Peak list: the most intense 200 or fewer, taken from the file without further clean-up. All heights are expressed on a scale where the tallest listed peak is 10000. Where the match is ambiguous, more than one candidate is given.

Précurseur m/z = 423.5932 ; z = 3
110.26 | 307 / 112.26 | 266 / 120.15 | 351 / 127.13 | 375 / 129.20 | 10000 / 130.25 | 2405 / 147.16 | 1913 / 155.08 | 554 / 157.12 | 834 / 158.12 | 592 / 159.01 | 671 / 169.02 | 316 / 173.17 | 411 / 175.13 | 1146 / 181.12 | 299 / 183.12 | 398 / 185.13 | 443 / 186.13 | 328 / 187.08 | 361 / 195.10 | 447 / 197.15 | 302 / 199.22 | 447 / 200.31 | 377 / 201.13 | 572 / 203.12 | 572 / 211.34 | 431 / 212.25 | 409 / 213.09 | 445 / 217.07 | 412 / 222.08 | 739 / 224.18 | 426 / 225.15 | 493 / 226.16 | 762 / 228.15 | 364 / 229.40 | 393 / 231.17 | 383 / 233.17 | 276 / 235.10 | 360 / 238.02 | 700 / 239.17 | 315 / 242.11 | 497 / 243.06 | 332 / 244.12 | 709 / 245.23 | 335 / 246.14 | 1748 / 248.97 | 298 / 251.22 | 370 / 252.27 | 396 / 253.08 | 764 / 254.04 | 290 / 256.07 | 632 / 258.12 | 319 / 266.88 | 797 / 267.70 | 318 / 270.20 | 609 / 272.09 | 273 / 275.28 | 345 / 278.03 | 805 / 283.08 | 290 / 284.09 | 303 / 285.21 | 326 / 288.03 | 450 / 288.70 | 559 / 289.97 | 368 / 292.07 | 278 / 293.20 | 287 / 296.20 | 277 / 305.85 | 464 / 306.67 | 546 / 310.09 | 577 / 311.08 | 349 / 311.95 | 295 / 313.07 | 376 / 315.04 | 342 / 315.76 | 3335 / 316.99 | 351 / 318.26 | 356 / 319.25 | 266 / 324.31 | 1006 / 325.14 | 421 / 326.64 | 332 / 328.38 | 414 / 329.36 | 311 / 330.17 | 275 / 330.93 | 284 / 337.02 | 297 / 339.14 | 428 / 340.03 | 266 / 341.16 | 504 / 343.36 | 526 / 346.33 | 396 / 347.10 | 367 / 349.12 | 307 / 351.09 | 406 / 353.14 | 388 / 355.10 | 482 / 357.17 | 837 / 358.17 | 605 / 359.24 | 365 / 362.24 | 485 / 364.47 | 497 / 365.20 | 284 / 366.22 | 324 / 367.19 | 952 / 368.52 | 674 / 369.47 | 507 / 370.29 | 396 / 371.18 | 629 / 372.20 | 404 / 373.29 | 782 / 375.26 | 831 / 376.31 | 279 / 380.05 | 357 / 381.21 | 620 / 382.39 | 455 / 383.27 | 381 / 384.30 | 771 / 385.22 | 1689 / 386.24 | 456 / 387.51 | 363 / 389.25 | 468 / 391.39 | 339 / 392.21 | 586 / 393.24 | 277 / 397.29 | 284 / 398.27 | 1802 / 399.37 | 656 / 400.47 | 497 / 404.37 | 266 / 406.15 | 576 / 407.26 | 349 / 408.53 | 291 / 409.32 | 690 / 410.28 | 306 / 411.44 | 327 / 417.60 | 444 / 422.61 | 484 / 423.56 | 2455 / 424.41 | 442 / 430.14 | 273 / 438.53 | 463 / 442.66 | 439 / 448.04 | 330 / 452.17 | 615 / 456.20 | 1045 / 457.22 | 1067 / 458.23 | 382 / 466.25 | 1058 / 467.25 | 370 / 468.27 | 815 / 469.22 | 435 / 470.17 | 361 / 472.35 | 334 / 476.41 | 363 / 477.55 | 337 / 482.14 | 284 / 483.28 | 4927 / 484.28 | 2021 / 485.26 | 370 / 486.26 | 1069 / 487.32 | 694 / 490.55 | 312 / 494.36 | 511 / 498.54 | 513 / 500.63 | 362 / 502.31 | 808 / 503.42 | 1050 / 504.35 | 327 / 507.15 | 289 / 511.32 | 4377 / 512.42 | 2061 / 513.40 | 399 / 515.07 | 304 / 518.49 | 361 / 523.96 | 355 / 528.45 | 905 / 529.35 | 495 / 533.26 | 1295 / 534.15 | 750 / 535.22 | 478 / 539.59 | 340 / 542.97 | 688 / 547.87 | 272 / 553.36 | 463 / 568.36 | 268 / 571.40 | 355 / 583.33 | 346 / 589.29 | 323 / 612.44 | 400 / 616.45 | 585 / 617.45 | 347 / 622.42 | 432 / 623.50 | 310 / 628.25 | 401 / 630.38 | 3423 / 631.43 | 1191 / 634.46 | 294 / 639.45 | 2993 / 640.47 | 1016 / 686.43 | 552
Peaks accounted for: 147.16: y1 | 246.14: y2 | 375.26: y3 | 533.26: y5 | 630.38: y6 | 315.76: y6^2+ | 270.20: b2 | 398.27: b4 | 511.32: b5 | 639.45: b6 | 503.42: b10-H2O^2+ | 129.20: a1 or y1-H2O | 376.31: y3 13C | 399.37: b4 13C | 631.43: y6 13C | 640.47: b6 13C
Shortlist:
- RIAGLKPGTEVK (very strong, 99%)
Formula: C56H101N17O16
Theoretical neutral mass: 1267.7612 Da
Intensity explained: 27%
Bond coverage: 8 of 11
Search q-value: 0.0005
Stretches of unproven order: R1-I2, A3-G4, G8-T9

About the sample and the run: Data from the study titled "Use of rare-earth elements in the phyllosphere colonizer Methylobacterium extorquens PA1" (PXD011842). Taxonomy: Methylorubrum extorquens PA1. Sample details: strain: PA1; material: bacterial cells. Digest: trypsin. Fragmentation by HCD; spectra measured on Orbitrap Fusion. Low-resolution MS/MS; allow 0.5 m/z on fragment masses.